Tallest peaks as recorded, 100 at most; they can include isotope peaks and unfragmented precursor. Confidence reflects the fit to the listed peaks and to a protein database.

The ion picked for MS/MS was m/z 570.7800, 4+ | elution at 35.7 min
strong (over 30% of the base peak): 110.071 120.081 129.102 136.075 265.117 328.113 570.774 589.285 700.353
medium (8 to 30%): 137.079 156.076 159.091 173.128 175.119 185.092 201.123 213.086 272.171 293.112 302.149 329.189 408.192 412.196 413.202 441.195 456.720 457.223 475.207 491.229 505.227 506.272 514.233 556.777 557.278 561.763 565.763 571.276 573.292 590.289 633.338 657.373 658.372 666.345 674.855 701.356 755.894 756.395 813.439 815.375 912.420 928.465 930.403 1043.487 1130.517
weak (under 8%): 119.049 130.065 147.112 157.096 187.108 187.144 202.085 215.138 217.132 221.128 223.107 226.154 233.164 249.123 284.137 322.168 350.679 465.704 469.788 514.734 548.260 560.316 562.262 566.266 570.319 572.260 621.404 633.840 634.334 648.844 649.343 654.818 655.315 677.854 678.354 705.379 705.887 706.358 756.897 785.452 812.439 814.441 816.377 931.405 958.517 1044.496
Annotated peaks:
- 175.119: y_1 +R
- 272.171: y_2 +P
- 506.272: y_4 +SF
- 322.168: y_5++ +H
- 700.353: y_6 +G
- 350.679: y_6++
- 815.375: y_7 +N[+0.9840]
- 408.192: y_7++
- 930.403: y_8 +D
- 465.704: y_8++
- 1043.487: y_9 +L
- 1130.517: y_10 +S
- 565.763: y_10++
- 293.112: b_2 +YE
- 265.117: a_2
- 110.071: imm(H)
- 120.081: imm(F)
- 136.075: imm(Y)
- 137.079: imm(Y) isotope
- 566.266: y_10++ isotope
- 701.356: y_6 isotope
- 816.377: y_7 isotope
- 931.405: y_8 isotope
- 1044.496: y_9 isotope
Hits:
* YESGRIPFTVSLDN[+0.9840]GHSFPR (secure, 99%)
PTMs: deamidation on N14
Chemical formula: C102H150N28O32
Calculated monoisotopic mass: 2279.0971 Da
Mass error: -2.7 ppm
Bond coverage: 10 of 19
Protein: Sushi domain-containing protein 2 (SUSD2, Q9UGT4)
Species: Homo sapiens
Neutral mass: 2279.091 Da
Residues whose order the peaks leave open: Y1-E2, S3-V10, S17-F18

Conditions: Sample organism: Homo sapiens. Conditions of this sample: material: urine; clinical group: healthy; extract: protein fraction (ultrafiltration retentate, digested); fraction: fraction 7-9; method: LC-MS/MS, Q Exactive. Fragmentation mode: HCD.